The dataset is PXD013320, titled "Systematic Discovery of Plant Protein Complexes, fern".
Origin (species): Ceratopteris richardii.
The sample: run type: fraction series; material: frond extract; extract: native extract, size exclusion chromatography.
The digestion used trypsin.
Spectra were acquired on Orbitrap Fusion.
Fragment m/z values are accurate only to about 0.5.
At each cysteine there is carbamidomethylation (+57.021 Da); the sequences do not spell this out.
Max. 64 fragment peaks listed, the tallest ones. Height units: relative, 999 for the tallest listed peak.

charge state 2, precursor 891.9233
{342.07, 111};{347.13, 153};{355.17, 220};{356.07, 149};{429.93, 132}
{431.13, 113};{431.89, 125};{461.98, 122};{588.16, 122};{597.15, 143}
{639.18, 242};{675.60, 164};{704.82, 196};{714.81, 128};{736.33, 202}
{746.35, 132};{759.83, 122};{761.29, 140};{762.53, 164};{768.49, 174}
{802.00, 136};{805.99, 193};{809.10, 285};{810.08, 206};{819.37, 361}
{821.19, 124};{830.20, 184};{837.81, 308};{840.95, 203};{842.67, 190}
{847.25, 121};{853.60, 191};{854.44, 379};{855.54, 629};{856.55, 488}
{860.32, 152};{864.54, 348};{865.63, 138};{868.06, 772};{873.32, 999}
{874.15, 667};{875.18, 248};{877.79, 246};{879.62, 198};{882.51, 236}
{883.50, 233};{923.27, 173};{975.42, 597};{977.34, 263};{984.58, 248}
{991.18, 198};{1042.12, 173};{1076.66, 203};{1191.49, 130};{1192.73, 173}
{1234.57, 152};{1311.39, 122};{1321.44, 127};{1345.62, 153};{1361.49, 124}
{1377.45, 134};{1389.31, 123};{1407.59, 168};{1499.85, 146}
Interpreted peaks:
  347.13 y(3)
  860.32 y(9)
  923.27 b(8)
  975.42 y(10)
  1191.49 y(12)
  1321.44 b(13)
  1407.59 y(14)
Candidates:
1. YVLSESEDGNGAVDVTK, firm
PTMs: none
Cleavages seen: 6 of 16
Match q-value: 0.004
Taxon: Ceratopteris richardii
Measured neutral mass: 1781.832 Da